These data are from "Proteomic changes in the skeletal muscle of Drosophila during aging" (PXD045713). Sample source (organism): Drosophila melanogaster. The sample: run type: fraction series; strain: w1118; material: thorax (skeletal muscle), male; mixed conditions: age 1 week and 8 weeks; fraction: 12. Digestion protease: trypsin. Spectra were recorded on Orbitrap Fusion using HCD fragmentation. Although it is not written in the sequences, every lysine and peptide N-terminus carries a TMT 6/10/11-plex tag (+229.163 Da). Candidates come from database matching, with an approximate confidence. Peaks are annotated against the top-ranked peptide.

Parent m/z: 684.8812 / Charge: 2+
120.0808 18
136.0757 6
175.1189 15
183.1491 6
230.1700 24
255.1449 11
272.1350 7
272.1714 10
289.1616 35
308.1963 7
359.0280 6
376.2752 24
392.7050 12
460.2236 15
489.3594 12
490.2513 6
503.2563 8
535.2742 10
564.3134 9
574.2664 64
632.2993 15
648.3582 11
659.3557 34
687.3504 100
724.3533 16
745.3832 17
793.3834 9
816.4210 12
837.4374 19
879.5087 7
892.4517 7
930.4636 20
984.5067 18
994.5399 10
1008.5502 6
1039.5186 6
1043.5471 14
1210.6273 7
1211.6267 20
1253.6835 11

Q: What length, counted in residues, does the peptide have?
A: Its length is 9 residues.

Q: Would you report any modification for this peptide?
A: Nope.

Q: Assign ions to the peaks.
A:
y1 175.1189
y2 272.1714
y7 879.5087
y8 1008.5502
b2 490.2513
b4 724.3533
b5 837.4374
b6 984.5067
y2-NH3 255.1449
immonium F 120.0808
tag ion 230.1700

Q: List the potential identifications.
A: MEFSIFIPR
Conf.: firm

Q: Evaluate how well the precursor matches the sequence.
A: By calculation the m/z is 684.8810, which means an error of +0.3 ppm.